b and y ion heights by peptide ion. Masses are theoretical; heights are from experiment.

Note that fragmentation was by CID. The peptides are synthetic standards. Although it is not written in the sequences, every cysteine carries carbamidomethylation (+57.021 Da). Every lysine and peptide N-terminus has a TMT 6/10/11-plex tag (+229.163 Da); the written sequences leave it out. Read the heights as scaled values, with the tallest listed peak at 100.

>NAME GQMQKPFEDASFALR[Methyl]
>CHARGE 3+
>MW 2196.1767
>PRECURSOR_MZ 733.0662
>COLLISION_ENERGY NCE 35
Product m/z	Rel. Int.	annotation
287.192	3	b1
302.219	2	y2
373.256	2	y3
415.250	10	b2
461.735	3	y8(2+)
516.307	100	b5(2+)
520.324	3	y4
546.291	9	b3
564.834	3	b6(2+)
583.796	5	y10(2+)
607.356	8	y5
638.368	17	b7(2+)
674.349	20	b4
678.393	73	y6
702.889	46	b8(2+)
760.403	96	b9(2+)
762.425	14	y11(2+)
793.420	13	y7
795.921	9	b10(2+)
826.454	5	y12(2+)
839.437	34	b11(2+)
891.974	10	y13(2+)
912.971	37	b12(2+)
922.463	11	y8
948.490	92	b13(2+)
956.003	4	y14(2+)
1005.032	50	b14(2+)
1031.607	11	b5
1069.531	7	y9
1166.584	61	y10
1677.867	1	b11

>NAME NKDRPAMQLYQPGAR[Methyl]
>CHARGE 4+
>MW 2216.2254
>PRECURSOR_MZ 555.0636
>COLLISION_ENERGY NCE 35
Product m/z	Rel. Int.	annotation
189.135	9	y1
207.627	5	y4(2+)
260.172	1	y2
271.656	1	y5(2+)
317.193	6	y3
324.871	2	b4(3+)
344.213	2	b1
351.239	2	b2(2+)
353.188	1	y6(2+)
380.901	3	b6(3+)
408.753	22	b3(2+)
409.730	3	y7(2+)
414.246	96	y4
424.581	5	b7(3+)
467.919	71	y12(3+)
473.759	3	y8(2+)
486.803	6	b4(2+)
504.962	89	b9(3+)
535.330	9	b5(2+)
539.279	33	y9(2+)
542.305	23	y5
559.317	25	b10(3+)
570.848	3	b6(2+)
602.003	100	b11(3+)
623.324	2	y11(2+)
625.347	5	y14(3+)
634.354	3	b12(3+)
636.368	7	b7(2+)
653.361	10	b13(3+)
677.040	9	b14(3+)
700.398	52	b8(2+)
701.471	29	b2
705.368	19	y6
756.940	65	b9(2+)
758.888	7	y13(2+)
816.498	5	b3
818.452	7	y7
838.471	51	b10(2+)
902.501	26	b11(2+)
946.510	1	y8
951.027	1	b12(2+)
979.538	2	b13(2+)

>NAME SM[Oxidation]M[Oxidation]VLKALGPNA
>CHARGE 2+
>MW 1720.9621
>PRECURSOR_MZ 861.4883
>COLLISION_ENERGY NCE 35
Product m/z	Rel. Int.	annotation
301.151	10	y3
317.202	5	b1
358.172	6	y4
464.238	3	b2
471.256	8	y5
506.821	1	y8(2+)
542.293	7	y6
556.355	1	y9(2+)
590.845	16	b6(2+)
611.273	3	b3
626.364	26	b7(2+)
682.906	100	b8(2+)
703.391	2	y11(2+)
710.341	13	b4
711.417	68	b9(2+)
759.943	10	b10(2+)
816.965	29	b11(2+)
823.426	13	b5
899.551	18	y7
1012.635	14	y8
1111.704	4	y9
1180.683	8	b6
1251.721	8	b7
1258.739	2	y10
1364.805	6	b8
1405.774	2	y11
1421.826	5	b9

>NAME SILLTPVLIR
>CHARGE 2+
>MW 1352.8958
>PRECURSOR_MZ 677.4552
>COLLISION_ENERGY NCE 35
Product m/z	Rel. Int.	annotation
288.203	12	y2
299.208	12	y5(2+)
317.202	37	b1
349.732	6	y6(2+)
401.287	6	y3
430.286	57	b2
462.816	6	y8(2+)
519.358	10	y9(2+)
543.370	78	b3
597.408	65	y5
656.454	100	b4
698.456	43	y6
757.502	94	b5
811.540	67	y7
854.555	8	b6
924.624	86	y8
953.623	39	b7
1037.708	51	y9
1066.707	33	b8
1179.791	22	b9

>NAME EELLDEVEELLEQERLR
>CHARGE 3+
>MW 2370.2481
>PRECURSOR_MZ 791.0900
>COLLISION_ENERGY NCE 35
Product m/z	Rel. Int.	annotation
222.656	5	y3(2+)
288.203	10	y2
351.206	18	y5(2+)
359.213	13	b1
415.728	6	y6(2+)
444.304	19	y3
472.270	5	y7(2+)
488.255	27	b2
573.347	6	y4
593.333	33	y9(2+)
601.339	30	b3
701.405	11	y5
707.388	35	y11(2+)
714.424	40	b4
771.910	69	y12(2+)
829.450	100	b5
830.448	39	y6
885.965	11	y14(2+)
942.507	42	y15(2+)
943.532	15	y7
958.493	88	b6
1007.029	43	y16(2+)
1042.533	26	b15(2+)
1056.616	6	y8
1057.562	42	b7
1099.076	74	b16(2+)
1185.659	5	y9
1186.604	25	b8
1314.701	4	y10
1315.647	30	b9
1428.731	11	b10
1541.815	6	b11
1542.812	5	y12
1670.857	10	b12
1798.916	1	b13
1927.958	5	b14

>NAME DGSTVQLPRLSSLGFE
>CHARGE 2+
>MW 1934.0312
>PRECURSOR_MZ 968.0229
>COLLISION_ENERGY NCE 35
Product m/z	Rel. Int.	annotation
295.129	1	y2
345.197	41	b1
402.219	7	b2
465.234	2	y4
489.251	13	b3
552.266	1	y5
559.814	24	y10(2+)
590.298	27	b4
592.335	16	b9(2+)
639.298	2	y6
648.877	4	b10(2+)
673.377	3	y12(2+)
689.367	31	b5
692.393	12	b11(2+)
723.901	1	y13(2+)
735.909	27	b12(2+)
752.383	4	y7
767.417	1	y14(2+)
792.451	33	b13(2+)
795.928	4	y15(2+)
817.425	97	b6
820.962	76	b14(2+)
894.496	73	b15(2+)
908.484	6	y8
930.509	98	b7
1005.536	100	y9
1027.562	3	b8
1118.620	43	y10
1183.663	3	b9
1246.679	29	y11
1296.747	5	b10
1345.747	23	y12
1383.779	3	b11
1446.795	14	y13
1470.811	2	b12
1533.827	7	y14
1583.895	1	b13
1590.849	63	y15
1640.917	3	b14

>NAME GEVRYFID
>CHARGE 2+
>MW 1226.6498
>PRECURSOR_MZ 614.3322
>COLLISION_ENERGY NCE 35
Product m/z	Rel. Int.	annotation
247.129	3	y2
287.192	3	b1
336.206	17	b4(2+)
416.234	26	b2
417.737	12	b5(2+)
471.240	1	y7(2+)
491.271	79	b6(2+)
515.303	7	b3
547.813	100	b7(2+)
557.261	58	y4
671.404	3	b4
713.362	3	y5
812.430	32	y6
834.467	5	b5
941.473	2	y7
981.536	7	b6

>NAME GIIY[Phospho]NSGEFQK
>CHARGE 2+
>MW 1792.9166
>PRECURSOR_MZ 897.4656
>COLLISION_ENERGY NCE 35
Product m/z	Rel. Int.	annotation
287.192	32	b1
376.276	61	y1
400.276	80	b2
504.334	31	y2
513.360	61	b3
651.403	100	y3
697.831	2	y9(2+)
756.389	31	b4
780.445	24	y4
837.467	62	y5
870.432	58	b5
924.499	53	y6
957.464	15	b6
1014.486	13	b7
1038.542	53	y7
1143.528	75	b8
1281.571	53	y8
1290.597	36	b9
1394.656	55	y9
1418.656	51	b10
1507.740	14	y10

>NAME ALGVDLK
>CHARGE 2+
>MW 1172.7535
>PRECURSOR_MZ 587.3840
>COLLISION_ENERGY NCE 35
Product m/z	Rel. Int.	annotation
301.207	24	b1
376.276	15	y1
414.291	17	b2
471.313	21	b3
489.360	100	y2
570.381	15	b4
604.387	16	y3
685.408	93	b5
703.455	6	y4
760.477	29	y5
798.492	8	b6
873.561	24	y6

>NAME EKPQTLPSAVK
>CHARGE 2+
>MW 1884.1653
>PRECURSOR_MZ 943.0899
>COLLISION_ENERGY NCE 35
Product m/z	Rel. Int.	annotation
359.213	7	b1
376.276	34	y1
472.803	5	y7(2+)
475.344	20	y2
521.818	3	b5(2+)
546.381	10	y3
578.361	15	b6(2+)
585.358	2	y9(2+)
626.887	3	b7(2+)
633.413	4	y4
670.403	6	b8(2+)
705.922	15	b9(2+)
716.471	76	b2
730.466	100	y5
755.456	20	b10(2+)
763.987	58	y10(2+)
813.523	3	b3
843.550	21	y6
1042.630	22	b5
1072.656	2	y8
1155.714	52	b6
1169.709	77	y9
1339.799	3	b8
1410.836	10	b9
1509.904	27	b10
1526.967	6	y10

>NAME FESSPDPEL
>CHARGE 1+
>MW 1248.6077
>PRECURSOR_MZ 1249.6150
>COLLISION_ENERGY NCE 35
Product m/z	Rel. Int.	annotation
506.281	6	b2
593.313	4	b3
680.345	12	b4
892.425	100	b6
1118.520	10	b8